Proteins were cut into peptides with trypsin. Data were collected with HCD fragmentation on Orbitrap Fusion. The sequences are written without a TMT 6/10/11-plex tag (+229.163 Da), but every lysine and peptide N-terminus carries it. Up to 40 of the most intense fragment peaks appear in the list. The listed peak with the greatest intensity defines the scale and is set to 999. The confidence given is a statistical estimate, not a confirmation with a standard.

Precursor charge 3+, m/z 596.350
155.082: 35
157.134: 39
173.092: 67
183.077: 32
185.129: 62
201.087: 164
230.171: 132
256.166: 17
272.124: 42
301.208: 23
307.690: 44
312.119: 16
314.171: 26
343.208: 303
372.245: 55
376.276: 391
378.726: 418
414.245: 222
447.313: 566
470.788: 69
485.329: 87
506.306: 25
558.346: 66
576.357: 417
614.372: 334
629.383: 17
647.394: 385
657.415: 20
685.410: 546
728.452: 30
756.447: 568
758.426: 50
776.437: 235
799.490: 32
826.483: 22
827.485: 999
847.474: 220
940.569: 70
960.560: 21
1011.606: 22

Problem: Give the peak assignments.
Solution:
y1: 376.276
y2: 447.313
y3: 576.357
y4: 647.394
y5: 776.437
y6: 847.474
y7: 960.560
b1: 301.208
b2: 372.245
b3: 485.329
b4: 614.372
b5: 685.410
b6: 756.447
b7: 827.485
b8: 940.569
b9: 1011.606
y3-18: 558.346
y4-18: 629.383
y5-18: 758.426
a5: 657.415
a6: 728.452
a7: 799.490
int(AL-28): 157.134
int(EA-28): 173.092
int(EA-18): 183.077
int(AL): 185.129
int(EA): 201.087
int(AAI): 256.166
int(EAA): 272.124
int(ALE): 314.171
whole tag: 230.171

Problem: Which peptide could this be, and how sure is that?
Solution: AALEAAAIAEAEAK
Confidence: 99%

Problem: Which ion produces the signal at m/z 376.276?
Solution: The ion observed at m/z 376.276 is y1. It represents the last residue (K), charge 1+.

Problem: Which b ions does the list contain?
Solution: b1, b2, b3, b4, b5, b6, b7, b8 and b9.